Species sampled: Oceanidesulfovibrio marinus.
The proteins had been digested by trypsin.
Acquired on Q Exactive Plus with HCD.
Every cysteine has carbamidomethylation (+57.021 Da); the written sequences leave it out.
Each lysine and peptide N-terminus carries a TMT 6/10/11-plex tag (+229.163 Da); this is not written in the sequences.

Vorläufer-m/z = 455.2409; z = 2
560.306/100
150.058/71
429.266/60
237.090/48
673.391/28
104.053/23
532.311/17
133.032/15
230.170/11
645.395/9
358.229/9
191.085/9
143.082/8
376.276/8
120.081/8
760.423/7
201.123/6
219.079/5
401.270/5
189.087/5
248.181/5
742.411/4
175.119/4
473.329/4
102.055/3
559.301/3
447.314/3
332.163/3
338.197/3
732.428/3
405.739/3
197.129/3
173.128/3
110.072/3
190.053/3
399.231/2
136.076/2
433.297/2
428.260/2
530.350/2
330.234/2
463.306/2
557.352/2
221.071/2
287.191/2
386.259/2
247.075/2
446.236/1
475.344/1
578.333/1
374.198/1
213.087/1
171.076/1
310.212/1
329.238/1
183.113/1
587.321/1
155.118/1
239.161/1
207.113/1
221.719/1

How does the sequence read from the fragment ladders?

The precursor sits at m/z 455.2409 with charge 2+, so the neutral mass is 908.467 Da.

Stepping through the b ions from the N-terminus, beginning from a proton (1.007):
b1 287.191: +286.184 = G with the terminal +229.16
b2 358.229: +71.038 = A
b3 429.266: +71.037 = A
b4 560.306: +131.040 = M
b5 673.391: +113.085 = L/I
b6 760.423: +87.032 = S
Gap between the last b ion and the whole peptide (MH+, less water): 131.04 = M

Spectrum assigned to GAAMLSM (calc. 908.466 Da). Caveat: nothing in these steps tells L from I.

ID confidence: 99%
Explained peaks: 104.053: imm M | 143.082: int(AA) | 150.058: y1 | 173.128: int(LS-CO) | 183.113: int(LS-H2O) | 201.123: int(LS) | 219.079: y2-H2O | 230.170: intact tag | 237.090: y2 | 287.191: b1 | 330.234: a2 | 332.163: y3-H2O | 358.229: b2 | 401.270: a3 | 429.266: b3 | 446.236: p-H2O++ | 532.311: a4 | 560.306: b4 | 645.395: a5 | 673.391: b5 | 732.428: a6 | 742.411: b6-H2O | 760.423: b6